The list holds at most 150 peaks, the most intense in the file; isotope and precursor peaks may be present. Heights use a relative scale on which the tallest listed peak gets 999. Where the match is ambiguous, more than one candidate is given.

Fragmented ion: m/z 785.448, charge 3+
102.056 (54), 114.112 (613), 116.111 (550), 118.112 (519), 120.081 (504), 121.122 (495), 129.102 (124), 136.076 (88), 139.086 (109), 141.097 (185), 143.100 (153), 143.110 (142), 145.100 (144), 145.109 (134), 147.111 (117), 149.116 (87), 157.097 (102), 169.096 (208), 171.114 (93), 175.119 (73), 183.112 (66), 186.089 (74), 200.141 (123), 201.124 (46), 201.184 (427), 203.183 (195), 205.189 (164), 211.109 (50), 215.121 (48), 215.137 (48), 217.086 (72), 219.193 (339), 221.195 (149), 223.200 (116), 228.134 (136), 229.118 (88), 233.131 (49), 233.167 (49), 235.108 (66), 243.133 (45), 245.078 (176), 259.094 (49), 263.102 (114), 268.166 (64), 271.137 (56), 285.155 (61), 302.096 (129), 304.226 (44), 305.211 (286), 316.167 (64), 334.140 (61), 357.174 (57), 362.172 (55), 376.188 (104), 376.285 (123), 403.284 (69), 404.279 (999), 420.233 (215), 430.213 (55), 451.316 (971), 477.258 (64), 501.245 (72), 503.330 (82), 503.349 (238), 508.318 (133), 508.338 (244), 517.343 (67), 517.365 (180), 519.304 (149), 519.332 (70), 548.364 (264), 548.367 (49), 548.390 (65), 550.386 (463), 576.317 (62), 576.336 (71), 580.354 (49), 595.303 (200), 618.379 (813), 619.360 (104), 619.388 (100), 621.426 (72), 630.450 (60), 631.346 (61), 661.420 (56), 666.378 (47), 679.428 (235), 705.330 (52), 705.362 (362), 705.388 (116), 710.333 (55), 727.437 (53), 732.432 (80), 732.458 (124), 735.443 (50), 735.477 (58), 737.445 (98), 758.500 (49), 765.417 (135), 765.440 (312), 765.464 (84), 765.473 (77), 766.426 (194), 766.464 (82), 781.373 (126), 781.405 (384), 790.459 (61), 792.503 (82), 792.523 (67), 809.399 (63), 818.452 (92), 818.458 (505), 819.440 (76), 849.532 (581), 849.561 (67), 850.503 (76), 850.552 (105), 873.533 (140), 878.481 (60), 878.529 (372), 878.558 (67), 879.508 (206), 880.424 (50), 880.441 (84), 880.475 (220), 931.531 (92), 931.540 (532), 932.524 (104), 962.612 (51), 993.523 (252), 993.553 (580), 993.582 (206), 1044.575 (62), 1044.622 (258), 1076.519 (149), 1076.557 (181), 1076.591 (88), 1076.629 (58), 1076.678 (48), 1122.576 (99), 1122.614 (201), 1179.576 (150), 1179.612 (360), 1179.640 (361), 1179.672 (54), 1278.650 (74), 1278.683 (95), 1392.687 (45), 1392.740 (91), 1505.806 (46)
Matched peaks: y1 at 451.316, y2 at 550.386, y3 at 679.428, y4 at 792.523, y5 at 849.532, y6 at 962.612, b1 at 404.279, b2 at 503.349, b3 at 618.379, b4 at 765.440, b5 at 878.529, b6 at 993.553, b8 at 1179.612, b9 at 1278.683, b10 at 1392.740, b11 at 1505.806, y3-18 at 661.420, a1 at 376.285, a4 at 737.445, int(GVN) at 271.137, int(NIG) at 285.155, int(DEG) at 302.096, int(VDF) at 362.172, int(DFI) at 376.188, immonium E at 102.056, intact tag at 305.211, reporter at 114.112, reporter at 116.111, reporter at 118.112, reporter at 121.122, b3 isotope at 619.388
Match: [iTRAQ8plex]-VVDFIDEGVNIGLEVK[iTRAQ8plex] - confident, 99%
Modified residues: an iTRAQ 8-plex tag on the N-terminus and an iTRAQ 8-plex tag on K16
Molecular formula: C93[13C]14H176N24[15N]2O32
Matched intensity: 39%
Backbone bonds with an ion: 14 of 15
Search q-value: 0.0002
From protein: Serine hydroxymethyltransferase (SHMT2, A0ABI7YGU1)
Protein positions: 772-787
Taxon: Felis catus

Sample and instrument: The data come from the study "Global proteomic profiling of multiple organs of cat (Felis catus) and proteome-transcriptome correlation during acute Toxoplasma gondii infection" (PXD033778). The sample material stems from Felis catus. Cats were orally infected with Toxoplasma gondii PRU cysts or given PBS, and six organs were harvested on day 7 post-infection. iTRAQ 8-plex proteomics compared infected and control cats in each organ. Sample conditions: time: 7 days post-infection. Peptides were produced with trypsin as the protease. The data come from TripleTOF 5600.